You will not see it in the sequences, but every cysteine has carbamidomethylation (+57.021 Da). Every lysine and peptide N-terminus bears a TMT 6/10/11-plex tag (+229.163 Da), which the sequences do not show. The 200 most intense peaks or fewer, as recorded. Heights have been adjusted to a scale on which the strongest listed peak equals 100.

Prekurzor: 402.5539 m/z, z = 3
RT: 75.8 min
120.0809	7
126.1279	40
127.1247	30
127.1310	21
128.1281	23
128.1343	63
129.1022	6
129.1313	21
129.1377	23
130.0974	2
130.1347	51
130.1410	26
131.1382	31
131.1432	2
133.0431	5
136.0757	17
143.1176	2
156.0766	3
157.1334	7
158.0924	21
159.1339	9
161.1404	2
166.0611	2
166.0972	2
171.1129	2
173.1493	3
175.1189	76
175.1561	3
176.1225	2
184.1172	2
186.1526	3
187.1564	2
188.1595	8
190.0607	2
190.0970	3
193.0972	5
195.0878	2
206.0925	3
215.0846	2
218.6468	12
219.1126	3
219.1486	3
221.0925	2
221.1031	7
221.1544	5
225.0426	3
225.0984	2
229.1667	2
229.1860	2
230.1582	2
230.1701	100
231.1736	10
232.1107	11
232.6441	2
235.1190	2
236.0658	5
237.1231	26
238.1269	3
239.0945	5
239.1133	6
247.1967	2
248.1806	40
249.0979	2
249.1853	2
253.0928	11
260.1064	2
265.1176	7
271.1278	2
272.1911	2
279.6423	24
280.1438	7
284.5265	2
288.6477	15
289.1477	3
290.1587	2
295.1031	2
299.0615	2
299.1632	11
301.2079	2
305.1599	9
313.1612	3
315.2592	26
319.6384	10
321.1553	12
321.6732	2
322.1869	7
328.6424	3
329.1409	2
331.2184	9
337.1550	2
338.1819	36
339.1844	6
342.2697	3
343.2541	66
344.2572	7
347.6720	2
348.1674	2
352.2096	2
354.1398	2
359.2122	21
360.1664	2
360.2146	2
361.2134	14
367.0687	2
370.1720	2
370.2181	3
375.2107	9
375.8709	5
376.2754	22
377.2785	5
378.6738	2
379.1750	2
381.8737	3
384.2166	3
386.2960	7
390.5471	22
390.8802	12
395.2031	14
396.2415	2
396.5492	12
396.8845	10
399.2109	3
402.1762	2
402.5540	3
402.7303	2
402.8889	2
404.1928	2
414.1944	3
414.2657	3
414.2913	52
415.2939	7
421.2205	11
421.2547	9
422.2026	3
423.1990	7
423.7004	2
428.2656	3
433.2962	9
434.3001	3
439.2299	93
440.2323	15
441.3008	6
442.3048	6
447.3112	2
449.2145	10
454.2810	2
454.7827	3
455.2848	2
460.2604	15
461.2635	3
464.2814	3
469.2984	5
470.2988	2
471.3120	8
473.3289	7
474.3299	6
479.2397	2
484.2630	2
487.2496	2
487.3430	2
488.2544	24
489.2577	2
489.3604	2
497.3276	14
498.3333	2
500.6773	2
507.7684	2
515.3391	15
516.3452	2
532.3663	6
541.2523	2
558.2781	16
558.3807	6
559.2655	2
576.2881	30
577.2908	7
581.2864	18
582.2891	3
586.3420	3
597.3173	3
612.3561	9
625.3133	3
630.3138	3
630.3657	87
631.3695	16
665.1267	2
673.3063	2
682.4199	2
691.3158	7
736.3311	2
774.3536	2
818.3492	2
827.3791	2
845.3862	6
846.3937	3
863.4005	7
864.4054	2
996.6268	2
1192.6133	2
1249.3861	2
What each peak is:
| m/z | ion |
|---|---|
| 175.1189 | y1 +R |
| 338.1819 | y2 +Y |
| 439.2299 | y3 +T |
| 576.2881 | y4 +H |
| 288.6477 | y4²⁺ |
| 691.3158 | y5 +D |
| 863.4005 | y7 +AT |
| 343.2541 | b1 +I |
| 414.2913 | b2 +A |
| 515.3391 | b3 +T |
| 630.3657 | b4 +D |
| 384.2166 | b5²⁺ +H |
| 158.0924 | y1-NH3 |
| 321.1553 | y2-NH3 |
| 421.2205 | y3-H2O |
| 422.2026 | y3-NH3 |
| 558.2781 | y4-H2O |
| 559.2655 | y4-NH3 |
| 279.6423 | y4-H2O²⁺ |
| 673.3063 | y5-H2O |
| 337.1550 | y5-H2O²⁺ |
| 774.3536 | y6-H2O |
| 845.3862 | y7-H2O |
| 423.1990 | y7-H2O²⁺ |
| 497.3276 | b3-H2O |
| 612.3561 | b4-H2O |
| 375.2107 | b5-H2O²⁺ |
| 315.2592 | a1 |
| 386.2960 | a2 |
| 487.3430 | a3 |
| 396.5492 | prec-H2O³⁺ |
| 402.5540 | prec³⁺ |
| 221.1031 | internal-HT-H2O |
| 225.0984 | internal-DH-CO |
| 237.1231 | internal-TY-CO |
| 239.1133 | internal-HT |
| 253.0928 | internal-DH |
| 265.1176 | internal-TY |
| 354.1398 | internal-TDH |
| 402.1762 | internal-HTY |
| 136.0757 | Y immonium |
| 230.1701 | whole tag |
| 126.1279 | tag reporter |
| 127.1247 | tag reporter |
| 127.1310 | tag reporter |
| 128.1281 | tag reporter |
| 128.1343 | tag reporter |
| 129.1313 | tag reporter |
| 129.1377 | tag reporter |
| 130.1347 | tag reporter |
| 130.1410 | tag reporter |
| 131.1382 | tag reporter |
| 131.1432 | tag reporter |
| 176.1225 | y1 M+1 |
| 231.1736 | whole tag M+1 |
| 238.1269 | internal-TY-CO M+1 |
| 280.1438 | y4-H2O²⁺ M+1 |
| 289.1477 | y4²⁺ M+1 |
| 339.1844 | y2 M+1 |
| 344.2572 | b1 M+1 |
| 396.8845 | prec-H2O³⁺ M+1 |
| 402.8889 | prec³⁺ M+1 |
| 415.2939 | b2 M+1 |
| 423.7004 | y7-H2O²⁺ M+1 |
| 440.2323 | y3 M+1 |
| 498.3333 | b3-H2O M+1 |
| 516.3452 | b3 M+1 |
| 577.2908 | y4 M+1 |
| 631.3695 | b4 M+1 |
| 846.3937 | y7-H2O M+1 |
| 864.4054 | y7 M+1 |
Proposed peptides:
1. IATDHTYR, almost certain
Molecular formula: C50[13C]4H85N14[15N]O16; Theoretical neutral mass: 1204.6403 Da; Precursor mass error: -0.4 ppm; Share of listed intensity explained: 68%; Bonds covered: 7 of 7; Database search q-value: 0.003; Protein match: Collagen alpha-1(VI) chain (COL6A1, P12109); Position in protein: 203-210; Protein's organism: Homo sapiens; Observed mass: 1204.640 Da; Cleavage: one end was not made by the enzyme

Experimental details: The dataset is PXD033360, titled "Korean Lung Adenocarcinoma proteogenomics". This sample is of Homo sapiens origin. The protein sample was treated with trypsin for digestion. Spectra were acquired by HCD fragmentation; the instrument was Q Exactive.